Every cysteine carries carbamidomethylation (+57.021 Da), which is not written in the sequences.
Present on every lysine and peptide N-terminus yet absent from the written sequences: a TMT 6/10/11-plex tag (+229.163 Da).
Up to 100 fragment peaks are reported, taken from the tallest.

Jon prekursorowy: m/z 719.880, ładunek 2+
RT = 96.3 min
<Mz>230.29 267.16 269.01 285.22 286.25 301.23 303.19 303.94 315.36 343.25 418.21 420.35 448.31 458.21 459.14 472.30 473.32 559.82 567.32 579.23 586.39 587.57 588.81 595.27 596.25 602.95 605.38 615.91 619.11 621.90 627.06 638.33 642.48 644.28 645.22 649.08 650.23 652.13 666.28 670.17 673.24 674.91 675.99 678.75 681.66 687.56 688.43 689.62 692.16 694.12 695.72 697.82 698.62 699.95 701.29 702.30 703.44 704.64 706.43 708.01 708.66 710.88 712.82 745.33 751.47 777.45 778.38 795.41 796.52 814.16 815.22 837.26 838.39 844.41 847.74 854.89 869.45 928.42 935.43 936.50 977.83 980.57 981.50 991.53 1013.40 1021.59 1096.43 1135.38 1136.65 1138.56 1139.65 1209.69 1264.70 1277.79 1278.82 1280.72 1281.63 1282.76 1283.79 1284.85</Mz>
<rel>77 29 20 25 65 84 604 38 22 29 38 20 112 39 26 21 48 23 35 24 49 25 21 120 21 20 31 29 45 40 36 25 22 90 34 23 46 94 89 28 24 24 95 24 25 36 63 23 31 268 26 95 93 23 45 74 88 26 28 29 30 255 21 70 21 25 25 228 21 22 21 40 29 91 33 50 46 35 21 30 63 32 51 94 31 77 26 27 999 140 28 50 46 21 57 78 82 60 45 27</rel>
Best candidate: AFFVTPEDQR - very strong, 99%
Explained intensity: 51%
Source protein: Transcription initiation factor TFIID component TAF4 C-terminal domain-containing protein (PAPYR_1058, A0ABQ8UVJ0)
Position in protein: 394-403
Residues whose order the peaks leave open: P6-E7
Interpreted peaks: 303.19 = y2 | 418.21 = y3 | 644.28 = y5 | 745.33 = y6 | 844.41 = y7 | 991.53 = y8 | 1138.56 = y9 | 301.23 = b1 | 448.31 = b2 | 595.27 = b3 | 795.41 = b5 | 1021.59 = b7 | 1136.65 = b8 | 1264.70 = b9 | 285.22 = y2-H2O | 777.45 = b5-H2O | 420.35 = a2 | 567.32 = a3 | 666.28 = a4 | 710.88 = prec-H2O++ | 596.25 = b3 iso1 | 645.22 = y5 iso1 | 796.52 = b5 iso1 | 1139.65 = y9 iso1

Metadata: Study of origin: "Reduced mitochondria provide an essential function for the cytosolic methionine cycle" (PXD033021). Derived from Paratrimastix pyriformis. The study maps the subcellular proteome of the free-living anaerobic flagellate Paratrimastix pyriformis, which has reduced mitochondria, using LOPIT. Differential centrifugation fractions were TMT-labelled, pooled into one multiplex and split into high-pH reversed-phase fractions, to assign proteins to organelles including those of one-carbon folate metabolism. Sample conditions: material: cells; tmt channels: differential centrifugation subcellular fractions (LOPIT). The protein sample was treated with trypsin for digestion. Spectra were acquired by CID fragmentation; the instrument was Orbitrap Fusion. Fragment m/z values are accurate only to about 0.5.